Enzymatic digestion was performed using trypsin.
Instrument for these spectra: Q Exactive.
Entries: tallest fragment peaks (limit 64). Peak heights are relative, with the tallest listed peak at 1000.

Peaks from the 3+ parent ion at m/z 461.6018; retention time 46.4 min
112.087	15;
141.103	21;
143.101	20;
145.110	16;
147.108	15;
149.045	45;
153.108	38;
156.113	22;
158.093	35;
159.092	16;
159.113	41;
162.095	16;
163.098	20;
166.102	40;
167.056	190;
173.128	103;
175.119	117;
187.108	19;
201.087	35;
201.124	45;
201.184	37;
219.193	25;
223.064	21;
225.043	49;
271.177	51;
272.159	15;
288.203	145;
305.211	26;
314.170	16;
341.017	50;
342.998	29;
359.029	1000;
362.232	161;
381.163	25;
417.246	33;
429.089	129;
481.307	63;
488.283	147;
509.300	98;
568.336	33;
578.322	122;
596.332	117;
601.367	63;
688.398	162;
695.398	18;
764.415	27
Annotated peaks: y(1)+ (175.119), y(2)+ (288.203), y(3)+ (417.246), y(4)+ (488.283), y(5)+ (601.367), y(6)+ (688.398), b(1)+ (362.232), b(2)+ (509.300), b(3)+ (596.332), b(4)+ (695.398), y(1)-NH3+ (158.093), y(2)-NH3+ (271.177), b(3)-H2O+ (578.322), a(2)+ (481.307), a(3)+ (568.336), int(SLA) (272.159), int(LAE) (314.170), imm. R-NH3 (112.087), cleaved tag (305.211)
Candidate peptides:
1. [iTRAQ8plex]-GFSVSLAELR: confident, 99%
Mods: an iTRAQ 8-plex tag on the N-terminus | Molecular formula: C55[13C]7H103N16[15N]O18 | Backbone bonds with an ion: 9 of 9 | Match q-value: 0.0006 | Protein: Pro-interleukin-16 (A0A977R5J4) | Location: 629-638 | Taxon: Ctenopharyngodon idella | Measured neutral mass: 1381.784 Da